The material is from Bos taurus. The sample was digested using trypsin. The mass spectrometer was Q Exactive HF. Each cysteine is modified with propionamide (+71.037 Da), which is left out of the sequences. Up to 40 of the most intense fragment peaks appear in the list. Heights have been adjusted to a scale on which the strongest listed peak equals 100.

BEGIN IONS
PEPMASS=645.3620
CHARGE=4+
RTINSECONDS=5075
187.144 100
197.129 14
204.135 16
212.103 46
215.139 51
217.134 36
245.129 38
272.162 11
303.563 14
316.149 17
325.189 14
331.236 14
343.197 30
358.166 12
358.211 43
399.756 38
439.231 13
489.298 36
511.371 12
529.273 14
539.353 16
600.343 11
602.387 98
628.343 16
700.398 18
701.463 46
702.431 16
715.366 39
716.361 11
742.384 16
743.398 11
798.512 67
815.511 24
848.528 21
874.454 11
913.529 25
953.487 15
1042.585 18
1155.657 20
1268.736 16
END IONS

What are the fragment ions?
331.24 → y3
489.30 → y5
602.39 → y6
701.46 → y7
798.51 → y8
399.76 → y8^2+
913.53 → y9
1042.59 → y10
1155.66 → y11
1268.74 → y12
215.14 → b2
343.20 → b3
529.27 → b4
628.34 → b5
742.38 → b6
953.49 → b8
197.13 → b2-H2O
325.19 → b3-H2O
187.14 → a2
212.10 → int NP
217.13 → int PF-CO
245.13 → int PF
358.21 → int LPF
439.23 → int NPNL
715.37 → int PFLLED

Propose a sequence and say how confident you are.
TLQWVNPNLPFLLEDPVLSAIAK [99%]

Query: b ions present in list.
b2, b3, b4, b5, b6 and b8.

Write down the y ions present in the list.
y3, y5, y6, y7, y8, y9, y10, y11 and y12.

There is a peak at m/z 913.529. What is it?
The ion observed at m/z 913.529 is y9. It represents the last 9 residues (DPVLSAIAK), charge 1+.